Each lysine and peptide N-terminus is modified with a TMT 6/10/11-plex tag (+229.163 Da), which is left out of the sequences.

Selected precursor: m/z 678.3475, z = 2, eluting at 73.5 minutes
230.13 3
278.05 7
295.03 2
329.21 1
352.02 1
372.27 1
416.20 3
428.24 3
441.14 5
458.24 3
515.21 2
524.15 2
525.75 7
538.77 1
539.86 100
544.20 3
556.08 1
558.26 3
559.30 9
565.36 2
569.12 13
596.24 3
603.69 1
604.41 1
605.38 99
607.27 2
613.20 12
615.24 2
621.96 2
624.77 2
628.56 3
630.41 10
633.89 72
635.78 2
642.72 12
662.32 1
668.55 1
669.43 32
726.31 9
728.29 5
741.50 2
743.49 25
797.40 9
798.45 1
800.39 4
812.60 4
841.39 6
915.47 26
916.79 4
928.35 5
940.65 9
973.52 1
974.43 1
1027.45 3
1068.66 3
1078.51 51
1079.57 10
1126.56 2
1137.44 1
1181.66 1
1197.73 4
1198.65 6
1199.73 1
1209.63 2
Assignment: VVMALGDYMGA - 99%
Chemical formula: C57[13C]4H99N12[15N]O17S2
Monoisotopic mass: 1354.6828 Da
Bonds covered: 9 of 10
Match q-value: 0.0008
From protein: Eukaryotic initiation factor 4A-I (EIF4A1, P60842)
Residues: 119-129
Species: Homo sapiens
Observed mass: 1354.680 Da
Termini: one end was not made by the enzyme
Fragment ions: y3 = 278.05; b2 = 428.24; y4 = 441.14; b3 = 559.30; y6 = 613.20; b4 = 630.41; precursor-H2O^2 = 669.43; y7 = 726.31; b5 = 743.49; y8 = 797.40; y8 M+1 = 798.45; b6 = 800.39; b7 = 915.47; y9 = 928.35; y10 = 1027.45; b8 = 1078.51; b8 M+1 = 1079.57; b9 = 1209.63

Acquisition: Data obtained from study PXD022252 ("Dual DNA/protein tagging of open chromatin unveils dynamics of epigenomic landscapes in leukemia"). Derived from Homo sapiens. Proteins were proteolysed with trypsin. The instrument was LTQ Orbitrap, and the fragmentation method was CID. Fragment masses are of low resolution, good to about 0.5 m/z.